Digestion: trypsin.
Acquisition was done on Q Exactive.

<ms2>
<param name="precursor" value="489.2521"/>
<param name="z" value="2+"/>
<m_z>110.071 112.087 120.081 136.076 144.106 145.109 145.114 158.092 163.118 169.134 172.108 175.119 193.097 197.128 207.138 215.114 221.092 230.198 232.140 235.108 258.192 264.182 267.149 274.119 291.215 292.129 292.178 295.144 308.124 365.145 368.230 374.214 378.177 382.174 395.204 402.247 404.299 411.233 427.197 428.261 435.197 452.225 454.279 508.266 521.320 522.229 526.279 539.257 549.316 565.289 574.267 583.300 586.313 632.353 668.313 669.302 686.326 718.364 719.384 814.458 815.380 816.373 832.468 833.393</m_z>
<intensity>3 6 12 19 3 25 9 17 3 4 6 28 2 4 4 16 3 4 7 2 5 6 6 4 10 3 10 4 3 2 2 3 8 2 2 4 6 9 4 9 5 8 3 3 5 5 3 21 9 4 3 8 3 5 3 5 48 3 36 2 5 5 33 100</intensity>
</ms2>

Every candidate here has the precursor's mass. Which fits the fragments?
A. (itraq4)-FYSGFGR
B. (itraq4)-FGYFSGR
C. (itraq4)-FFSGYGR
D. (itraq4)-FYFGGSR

Candidate C.

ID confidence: very strong
Interpreted peaks:
- 112.087: imm(R-NH3)
- 120.081: imm(F)
- 136.076: imm(Y)
- 145.109: whole tag
- 158.092: y1-NH3
- 175.119: y1
- 215.114: y2-NH3
- 232.140: y2
- 264.182: a1
- 274.119: int(FSG-H2O)
- 292.129: int(FSG)
- 292.178: b1
- 308.124: int(SGY)
- 365.145: int(SGYG)
- 378.177: y3-NH3
- 395.204: y3
- 435.197: y4-NH3
- 452.225: y4
- 508.266: b3-H2O
- 522.229: y5-NH3
- 526.279: b3
- 539.257: y5
- 565.289: b4-H2O
- 583.300: b4
- 668.313: y6-H2O
- 669.302: y6-NH3
- 686.326: y6